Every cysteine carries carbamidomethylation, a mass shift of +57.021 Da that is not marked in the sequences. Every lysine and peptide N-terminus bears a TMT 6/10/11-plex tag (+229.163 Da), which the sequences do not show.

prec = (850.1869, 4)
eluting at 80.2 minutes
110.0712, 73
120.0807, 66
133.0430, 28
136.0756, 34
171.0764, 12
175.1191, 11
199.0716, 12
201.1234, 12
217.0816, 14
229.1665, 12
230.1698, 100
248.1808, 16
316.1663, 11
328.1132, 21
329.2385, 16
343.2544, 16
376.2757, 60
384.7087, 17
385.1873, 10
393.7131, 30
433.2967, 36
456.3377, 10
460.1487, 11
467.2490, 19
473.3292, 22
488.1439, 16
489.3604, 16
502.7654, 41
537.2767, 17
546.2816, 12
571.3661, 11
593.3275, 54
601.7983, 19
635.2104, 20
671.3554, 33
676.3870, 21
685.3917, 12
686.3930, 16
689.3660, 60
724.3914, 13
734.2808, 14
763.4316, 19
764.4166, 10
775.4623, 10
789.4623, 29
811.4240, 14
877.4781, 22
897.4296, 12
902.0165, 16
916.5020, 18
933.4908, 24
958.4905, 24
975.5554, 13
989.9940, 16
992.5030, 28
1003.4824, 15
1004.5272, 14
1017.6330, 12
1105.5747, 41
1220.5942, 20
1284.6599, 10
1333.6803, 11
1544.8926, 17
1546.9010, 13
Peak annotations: 376.28 = y1 +K, 433.30 = y2 +G, 593.33 = y3 +C, 763.43 = y5 +GL, 877.48 = y6 +N, 992.50 = y7 +D, 1105.57 = y8 +L, 329.24 = b1 +V, 689.37 = b5, 933.49 = b7 +PF, 1004.53 = b8 +A, 1220.59 = b10 +SE, 1333.68 = b11 +L, 671.36 = b5-H2O, 316.17 = internal PFA, 328.11 = internal PDD, 488.14 = internal PDDC, 635.21 = internal PDDCF, 734.28 = internal PDDCFV, 120.08 = imm F, 133.04 = imm C(cam), 230.17 = tag ion
Leading candidate: VADSSPFASELLIPDDCFVLDNGLCGK
Probability: 90%
Other possibilities: none
PTMs: only the fixed ones; Elemental formula: C144[13C]8H239N33[15N]2O48S2; Theoretical neutral mass: 3396.6987 Da; Precursor mass error: +5.8 ppm; Explained intensity: 49%; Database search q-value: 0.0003; Taxon: Mus musculus; Order taken from the database: A2-S5, P6-F7, S9-E10, L12-V19, G23-L24

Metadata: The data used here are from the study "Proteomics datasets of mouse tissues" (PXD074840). The specimen is from Mus musculus. Sample conditions: strain: C57BL/6N; sex: male and female mixed in TMT set. Digestion protease: trypsin. The spectra come from Orbitrap Exploris 240, and fragmentation was by HCD.